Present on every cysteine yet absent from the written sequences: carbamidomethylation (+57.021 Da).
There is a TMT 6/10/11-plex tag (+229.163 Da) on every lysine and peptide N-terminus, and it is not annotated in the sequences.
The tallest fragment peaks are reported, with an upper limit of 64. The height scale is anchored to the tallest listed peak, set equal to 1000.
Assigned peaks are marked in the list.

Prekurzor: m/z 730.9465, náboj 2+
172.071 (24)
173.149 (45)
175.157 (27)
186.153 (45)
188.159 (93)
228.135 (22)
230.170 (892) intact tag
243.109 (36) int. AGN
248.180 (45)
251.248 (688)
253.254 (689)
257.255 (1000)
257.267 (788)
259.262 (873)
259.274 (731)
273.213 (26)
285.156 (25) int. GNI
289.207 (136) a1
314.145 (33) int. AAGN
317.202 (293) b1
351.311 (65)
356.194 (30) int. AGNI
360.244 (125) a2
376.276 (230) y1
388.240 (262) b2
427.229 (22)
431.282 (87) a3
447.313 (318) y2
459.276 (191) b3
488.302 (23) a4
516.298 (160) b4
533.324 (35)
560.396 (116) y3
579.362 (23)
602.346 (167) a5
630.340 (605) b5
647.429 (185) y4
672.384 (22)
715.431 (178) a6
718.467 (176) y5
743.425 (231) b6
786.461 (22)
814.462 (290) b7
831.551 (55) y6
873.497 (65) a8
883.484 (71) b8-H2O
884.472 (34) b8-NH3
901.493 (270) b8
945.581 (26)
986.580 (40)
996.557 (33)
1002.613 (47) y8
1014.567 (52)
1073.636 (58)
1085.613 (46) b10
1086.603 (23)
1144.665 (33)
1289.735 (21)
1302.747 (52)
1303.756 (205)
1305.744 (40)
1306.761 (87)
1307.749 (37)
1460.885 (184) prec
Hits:
1. SAAGNIASIAK - 0.99
PTMs: only the fixed ones; Formula: C58[13C]8H115N15[15N]2O19; Calculated mass: 1459.8764 Da; Precursor mass error: +1.4 ppm; Matched intensity: 48%; Backbone bonds with an ion: 10 of 10; Observed mass: 1459.878 Da

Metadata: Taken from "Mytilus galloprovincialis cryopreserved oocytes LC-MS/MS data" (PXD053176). The sample originates from Mytilus galloprovincialis. Enzymatic digestion was performed using trypsin. Source instrument: LTQ Orbitrap Elite.